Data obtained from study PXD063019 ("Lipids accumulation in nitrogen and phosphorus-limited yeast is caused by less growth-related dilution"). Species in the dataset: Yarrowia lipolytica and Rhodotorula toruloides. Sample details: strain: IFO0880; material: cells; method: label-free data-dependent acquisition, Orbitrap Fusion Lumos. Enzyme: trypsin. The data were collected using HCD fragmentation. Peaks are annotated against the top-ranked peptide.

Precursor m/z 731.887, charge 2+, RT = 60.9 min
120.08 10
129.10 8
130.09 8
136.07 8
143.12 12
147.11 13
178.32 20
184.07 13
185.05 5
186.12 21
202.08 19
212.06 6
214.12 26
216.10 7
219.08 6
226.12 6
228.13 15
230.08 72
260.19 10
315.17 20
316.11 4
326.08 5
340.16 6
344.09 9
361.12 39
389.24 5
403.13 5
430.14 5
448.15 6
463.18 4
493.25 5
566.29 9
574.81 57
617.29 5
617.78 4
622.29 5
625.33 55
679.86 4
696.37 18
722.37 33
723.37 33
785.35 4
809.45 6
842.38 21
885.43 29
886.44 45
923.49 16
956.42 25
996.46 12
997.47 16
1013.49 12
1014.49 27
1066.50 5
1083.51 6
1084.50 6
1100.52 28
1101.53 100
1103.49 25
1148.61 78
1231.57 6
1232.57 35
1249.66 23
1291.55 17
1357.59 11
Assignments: imm. F = 120.08 | y1-H2O = 129.10 | y1-NH3 = 130.09 | imm. Y = 136.07 | y1 = 147.11 | a2 = 186.12 | b2 = 214.12 | b3 = 315.17 | internal-PQN = 340.16 | y10-NH3(2+) = 566.29 | y10(2+) = 574.81 | y5 = 625.33 | y6 = 696.37 | precursor-NH3(2+) = 723.37 | y7 = 809.45 | y8 = 923.49 | y10 = 1148.61 | y11 = 1249.66
Shortlist:
#1 NVTPQNIAPYFAK - 99%
Modifications: none
Molecular formula: C68H103N17O19
Intensity explained: 35%
Bonds covered: 7 of 12
Measured neutral mass: 1461.759 Da
Peptide ends: one end was not made by the enzyme
Residues whose order the peaks leave open: N1-V2, P4-Q5, P9-A12